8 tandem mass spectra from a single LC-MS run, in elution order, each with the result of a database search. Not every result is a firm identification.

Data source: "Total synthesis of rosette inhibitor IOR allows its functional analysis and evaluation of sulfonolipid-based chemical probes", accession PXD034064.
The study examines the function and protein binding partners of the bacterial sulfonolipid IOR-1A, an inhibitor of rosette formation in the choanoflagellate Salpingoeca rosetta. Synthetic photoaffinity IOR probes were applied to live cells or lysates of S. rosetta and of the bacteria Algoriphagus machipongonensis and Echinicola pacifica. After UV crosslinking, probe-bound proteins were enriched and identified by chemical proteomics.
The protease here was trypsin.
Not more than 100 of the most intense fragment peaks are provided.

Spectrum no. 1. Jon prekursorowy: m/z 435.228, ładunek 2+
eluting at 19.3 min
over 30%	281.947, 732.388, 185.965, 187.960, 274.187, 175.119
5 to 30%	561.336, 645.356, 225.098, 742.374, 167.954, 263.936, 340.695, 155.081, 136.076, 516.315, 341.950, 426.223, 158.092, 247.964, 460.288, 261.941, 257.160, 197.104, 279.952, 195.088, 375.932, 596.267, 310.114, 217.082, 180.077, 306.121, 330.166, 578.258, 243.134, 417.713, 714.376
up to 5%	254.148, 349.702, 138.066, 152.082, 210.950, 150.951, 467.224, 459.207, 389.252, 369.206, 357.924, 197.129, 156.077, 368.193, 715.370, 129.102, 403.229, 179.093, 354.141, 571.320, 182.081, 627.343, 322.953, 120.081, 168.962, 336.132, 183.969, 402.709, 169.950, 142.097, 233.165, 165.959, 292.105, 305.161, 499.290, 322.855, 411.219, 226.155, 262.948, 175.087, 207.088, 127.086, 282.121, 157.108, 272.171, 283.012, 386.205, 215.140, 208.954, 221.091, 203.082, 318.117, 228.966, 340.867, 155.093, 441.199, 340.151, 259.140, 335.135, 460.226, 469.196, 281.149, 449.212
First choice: HSELEVR
Match confidence: 99%
Fragment matches:
ion	m/z
y1	175.119
y2	274.187
y3	403.229
y4	516.315
y5	645.356
y6	732.388
b2	225.098
b3	354.141
b4	467.224
b5	596.267
y1-H2O	157.108
y1-NH3	158.092
y2-NH3	257.160
y3-NH3	386.205
y4-NH3	499.290
y5-H2O	627.343
y6-H2O	714.376
b2-H2O	207.088
b3-H2O	336.132
b4-H2O	449.212
b5-H2O	578.258
a2	197.104
precursor-H2O++	426.223
int. SEL	330.166
int. SELE	459.207

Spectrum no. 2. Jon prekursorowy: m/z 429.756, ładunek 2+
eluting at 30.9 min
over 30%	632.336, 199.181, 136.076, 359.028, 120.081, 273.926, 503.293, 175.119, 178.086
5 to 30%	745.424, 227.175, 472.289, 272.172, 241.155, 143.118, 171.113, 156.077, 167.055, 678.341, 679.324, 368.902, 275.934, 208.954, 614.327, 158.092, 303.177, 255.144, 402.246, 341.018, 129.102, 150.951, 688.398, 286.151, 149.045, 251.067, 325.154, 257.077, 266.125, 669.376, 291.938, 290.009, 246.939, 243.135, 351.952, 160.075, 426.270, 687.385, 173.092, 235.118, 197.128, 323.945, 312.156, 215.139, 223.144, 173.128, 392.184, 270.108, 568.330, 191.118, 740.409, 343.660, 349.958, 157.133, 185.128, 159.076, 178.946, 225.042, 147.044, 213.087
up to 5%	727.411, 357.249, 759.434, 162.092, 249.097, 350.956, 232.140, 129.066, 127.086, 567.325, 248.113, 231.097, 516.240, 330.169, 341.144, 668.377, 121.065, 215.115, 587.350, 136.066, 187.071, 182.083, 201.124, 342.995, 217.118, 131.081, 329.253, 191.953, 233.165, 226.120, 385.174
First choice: IIETVAGR
Match confidence: 99%
Fragment matches:
ion	m/z
y1	175.119
y2	232.140
y3	303.177
y4	402.246
y5	503.293
y6	632.336
y7	745.424
b2	227.175
y1-NH3	158.092
y2-NH3	215.115
y3-NH3	286.151
y6-H2O	614.327
y7-H2O	727.411
a2	199.181
int. ETV-H2O	312.156
int. ETV	330.169

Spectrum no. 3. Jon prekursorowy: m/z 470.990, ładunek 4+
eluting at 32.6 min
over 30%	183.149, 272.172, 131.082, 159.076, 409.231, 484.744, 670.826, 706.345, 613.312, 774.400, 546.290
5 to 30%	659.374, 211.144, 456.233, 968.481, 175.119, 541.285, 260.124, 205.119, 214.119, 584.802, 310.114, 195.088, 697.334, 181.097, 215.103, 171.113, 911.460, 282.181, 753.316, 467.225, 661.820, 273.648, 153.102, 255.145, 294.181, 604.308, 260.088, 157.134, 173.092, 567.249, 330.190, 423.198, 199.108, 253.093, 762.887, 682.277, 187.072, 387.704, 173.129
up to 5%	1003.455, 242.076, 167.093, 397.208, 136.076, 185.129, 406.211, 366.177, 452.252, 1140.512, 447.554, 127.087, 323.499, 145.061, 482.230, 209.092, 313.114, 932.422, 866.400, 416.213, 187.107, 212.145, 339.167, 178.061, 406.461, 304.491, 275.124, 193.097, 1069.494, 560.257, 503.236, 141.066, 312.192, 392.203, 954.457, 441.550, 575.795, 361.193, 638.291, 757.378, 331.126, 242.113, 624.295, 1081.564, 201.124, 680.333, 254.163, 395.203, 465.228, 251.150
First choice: unknown

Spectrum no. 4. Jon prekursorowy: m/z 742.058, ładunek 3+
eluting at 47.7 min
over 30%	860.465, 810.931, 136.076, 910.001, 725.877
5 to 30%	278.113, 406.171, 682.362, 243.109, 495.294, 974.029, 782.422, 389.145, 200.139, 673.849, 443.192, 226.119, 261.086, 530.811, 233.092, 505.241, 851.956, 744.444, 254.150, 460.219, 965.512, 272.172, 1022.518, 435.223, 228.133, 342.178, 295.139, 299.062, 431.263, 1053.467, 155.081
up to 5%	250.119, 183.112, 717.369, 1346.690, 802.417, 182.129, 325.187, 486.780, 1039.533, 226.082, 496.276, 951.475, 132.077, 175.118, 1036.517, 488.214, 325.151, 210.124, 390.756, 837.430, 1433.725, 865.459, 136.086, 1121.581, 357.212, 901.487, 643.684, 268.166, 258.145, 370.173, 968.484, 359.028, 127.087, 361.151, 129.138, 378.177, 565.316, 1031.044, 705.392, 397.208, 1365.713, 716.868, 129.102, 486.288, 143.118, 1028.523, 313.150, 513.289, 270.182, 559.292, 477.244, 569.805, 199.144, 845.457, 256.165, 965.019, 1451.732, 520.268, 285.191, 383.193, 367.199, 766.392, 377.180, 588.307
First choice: YNQVVGISPQVANANSGPRPR
Match confidence: 99%
Fragment matches:
ion	m/z
y1	175.118
y2	272.172
y10	1039.533
y10++	520.268
y11++	569.805
y13++	682.362
y14++	725.877
y15++	782.422
y16++	810.931
y17++	860.465
y18++	910.001
y19++	974.029
y20++	1031.044
b2	278.113
b3	406.171
b4	505.241
y5-NH3	565.316
y7-NH3	766.392
y8-NH3	837.430
y9-NH3	951.475
y10-NH3	1022.518
y11-NH3	1121.581
y13-NH3	1346.690
y13-NH3++	673.849
y14-NH3	1433.725
y14-H2O++	716.868
y14-NH3++	717.369
y16-NH3++	802.417
y17-NH3++	851.956
y18-NH3++	901.487
y19-H2O++	965.019
y19-NH3++	965.512
b2-NH3	261.086
b3-NH3	389.145
b4-NH3	488.214
a2	250.119
a3	378.177
a4	477.244
int. GP-CO	127.087
int. GP	155.081
int. VV	199.144
int. QV-CO	200.139
int. PQ	226.119
int. QV	228.133
int. NQ	243.109
int. VVG	256.165
int. GIS	258.145
int. VGI	270.182
int. SPQ-H2O	295.139
int. SPQ	313.150
int. PQV	325.187
int. NQV	342.178
int. VGIS	357.212
Y immonium	136.076

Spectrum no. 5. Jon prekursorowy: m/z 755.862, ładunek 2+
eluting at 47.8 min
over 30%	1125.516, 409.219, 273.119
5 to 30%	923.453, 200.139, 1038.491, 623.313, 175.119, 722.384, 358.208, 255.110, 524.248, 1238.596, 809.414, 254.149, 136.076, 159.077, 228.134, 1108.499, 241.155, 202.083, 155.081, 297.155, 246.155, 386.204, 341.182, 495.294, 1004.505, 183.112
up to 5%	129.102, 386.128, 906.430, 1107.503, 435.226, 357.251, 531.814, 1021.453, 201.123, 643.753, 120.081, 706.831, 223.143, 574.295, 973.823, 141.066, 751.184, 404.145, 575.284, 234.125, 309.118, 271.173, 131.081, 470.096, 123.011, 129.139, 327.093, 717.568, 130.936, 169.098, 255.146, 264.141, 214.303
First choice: ASNISDNSVVDYAR
Match confidence: 99%
Fragment matches:
ion	m/z
y1	175.119
y2	246.155
y3	409.219
y4	524.248
y5	623.313
y6	722.384
y7	809.414
y8	923.453
y9	1038.491
y10	1125.516
y11	1238.596
b2	159.077
b3	273.119
b4	386.204
y8-NH3	906.430
y9-NH3	1021.453
y10-H2O	1107.503
y10-NH3	1108.499
b2-H2O	141.066
b3-H2O	255.110
a2	131.081
a4	358.208
int. IS-H2O	183.112
int. NI-CO	200.139
int. IS	201.123
int. SN	202.083
int. NI	228.134
Y immonium	136.076

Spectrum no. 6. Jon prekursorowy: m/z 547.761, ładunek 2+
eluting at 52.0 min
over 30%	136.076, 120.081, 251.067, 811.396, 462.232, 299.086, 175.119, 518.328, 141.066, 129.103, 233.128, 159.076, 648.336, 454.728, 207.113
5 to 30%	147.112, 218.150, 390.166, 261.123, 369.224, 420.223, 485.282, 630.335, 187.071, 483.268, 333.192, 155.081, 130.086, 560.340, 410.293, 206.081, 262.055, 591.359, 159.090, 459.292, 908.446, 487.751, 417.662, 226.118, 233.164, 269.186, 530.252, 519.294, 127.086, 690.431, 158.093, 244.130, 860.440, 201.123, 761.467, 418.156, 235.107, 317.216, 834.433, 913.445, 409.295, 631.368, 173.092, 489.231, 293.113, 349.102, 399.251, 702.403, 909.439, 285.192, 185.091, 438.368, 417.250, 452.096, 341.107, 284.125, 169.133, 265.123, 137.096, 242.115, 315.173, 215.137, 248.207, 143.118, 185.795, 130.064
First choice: ADPYEVSWK
Match confidence: 99%
Fragment matches:
ion	m/z
y1	147.112
y2	333.192
y3	420.223
y4	519.294
y5	648.336
y6	811.396
y7	908.446
y7++	454.728
b2	187.071
b3	284.125
y1-H2O	129.103
y1-NH3	130.086
a2	159.076
int. PYE	390.166
int. PYEV	489.231
Y immonium	136.076
W immonium	159.090

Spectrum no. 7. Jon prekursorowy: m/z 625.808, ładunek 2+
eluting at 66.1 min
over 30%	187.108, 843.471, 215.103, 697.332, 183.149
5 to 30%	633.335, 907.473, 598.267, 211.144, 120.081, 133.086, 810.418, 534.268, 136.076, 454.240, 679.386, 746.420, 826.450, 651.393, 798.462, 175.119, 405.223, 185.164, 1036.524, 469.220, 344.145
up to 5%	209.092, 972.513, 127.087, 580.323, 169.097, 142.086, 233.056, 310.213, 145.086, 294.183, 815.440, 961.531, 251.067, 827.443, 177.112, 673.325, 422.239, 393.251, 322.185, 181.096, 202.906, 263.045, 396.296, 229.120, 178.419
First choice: DVEPIVEM[Oxidation]FR
Match confidence: 99%
Fragment matches:
ion	m/z
y1	175.119
y2	322.185
y3	469.220
y4	598.267
y5	697.332
y6	810.418
y7	907.473
y7++	454.240
y8	1036.524
b2	215.103
b3	344.145
y3-CH4SO	405.223
y4-CH4SO	534.268
y5-CH4SO	633.335
y6-CH4SO	746.420
y7-CH4SO	843.471
y7-CH4SO++	422.239
y8-CH4SO	972.513
a2	187.108
int. PI-CO	183.149
int. PI	211.144
int. VE	229.120
int. PIV	310.213
F immonium	120.081

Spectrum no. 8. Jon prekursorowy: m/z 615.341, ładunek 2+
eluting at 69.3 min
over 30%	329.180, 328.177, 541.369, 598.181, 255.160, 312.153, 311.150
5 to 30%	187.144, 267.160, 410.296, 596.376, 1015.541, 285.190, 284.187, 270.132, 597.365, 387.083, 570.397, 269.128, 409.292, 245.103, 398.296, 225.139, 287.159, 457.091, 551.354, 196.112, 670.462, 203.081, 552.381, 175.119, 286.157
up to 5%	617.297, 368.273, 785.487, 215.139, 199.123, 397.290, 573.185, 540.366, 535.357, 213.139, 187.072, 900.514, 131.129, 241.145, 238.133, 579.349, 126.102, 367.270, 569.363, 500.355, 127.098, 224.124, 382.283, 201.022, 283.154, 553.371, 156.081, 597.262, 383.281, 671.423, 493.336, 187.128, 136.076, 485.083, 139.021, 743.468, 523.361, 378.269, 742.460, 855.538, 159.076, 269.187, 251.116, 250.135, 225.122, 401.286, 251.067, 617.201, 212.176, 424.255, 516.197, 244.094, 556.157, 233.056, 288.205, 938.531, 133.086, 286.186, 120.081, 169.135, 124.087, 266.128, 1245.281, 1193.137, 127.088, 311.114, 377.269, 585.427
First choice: TLDDDGIVLLR
Match confidence: 90%
Fragment matches:
ion	m/z
y1	175.119
y2	288.205
y3	401.286
y4	500.355
y6	670.462
y7	785.487
y8	900.514
y9	1015.541
b2	215.139
b3-H2O	312.153
a2	187.144
Probably mixed in: DAGEIAGLNVLR (2+, m/z 614.34): b2 187.072, b3 244.094, y6 671.423, y7 742.460, y8 855.538